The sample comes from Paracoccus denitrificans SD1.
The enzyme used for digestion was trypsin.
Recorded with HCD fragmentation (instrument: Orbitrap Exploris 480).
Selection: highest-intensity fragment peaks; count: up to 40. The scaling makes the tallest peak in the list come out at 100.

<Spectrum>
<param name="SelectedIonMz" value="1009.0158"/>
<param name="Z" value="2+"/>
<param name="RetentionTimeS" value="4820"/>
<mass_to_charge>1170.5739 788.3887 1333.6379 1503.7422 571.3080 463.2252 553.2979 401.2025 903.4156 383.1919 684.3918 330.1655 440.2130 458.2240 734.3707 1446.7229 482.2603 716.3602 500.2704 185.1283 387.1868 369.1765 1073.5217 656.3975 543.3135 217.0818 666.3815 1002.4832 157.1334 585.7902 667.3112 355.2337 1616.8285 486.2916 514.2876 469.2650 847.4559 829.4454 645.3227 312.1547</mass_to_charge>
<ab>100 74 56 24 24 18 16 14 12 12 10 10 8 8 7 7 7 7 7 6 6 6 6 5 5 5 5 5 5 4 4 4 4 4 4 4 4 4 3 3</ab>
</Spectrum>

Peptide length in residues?
Peptide length = 19 residues.

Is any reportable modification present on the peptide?
No reportable modification.

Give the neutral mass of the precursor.
First m/z − 1.00728, then × 2: 2016.017 Da.

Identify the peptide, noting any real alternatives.
AISELGIYPAVDPLDSNSR, probability 99%

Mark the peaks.
* 463.23 = y4+
* 788.39 = y7+
* 903.42 = y8+
* 1002.48 = y9+
* 1073.52 = y10+
* 1170.57 = y11+
* 585.79 = y11++
* 1333.64 = y12+
* 1446.72 = y13+
* 1503.74 = y14+
* 1616.83 = y15+
* 185.13 = b2+
* 401.20 = b4+
* 514.29 = b5+
* 571.31 = b6+
* 684.39 = b7+
* 847.46 = b8+
* 383.19 = b4-H2O+
* 553.30 = b6-H2O+
* 666.38 = b7-H2O+
* 829.45 = b8-H2O+
* 157.13 = a2+
* 486.29 = a5+
* 543.31 = a6+
* 656.40 = a7+
* 217.08 = SE internal
* 312.15 = VDP internal
* 330.17 = ISE internal
* 387.19 = SELG internal

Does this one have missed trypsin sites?
It has none.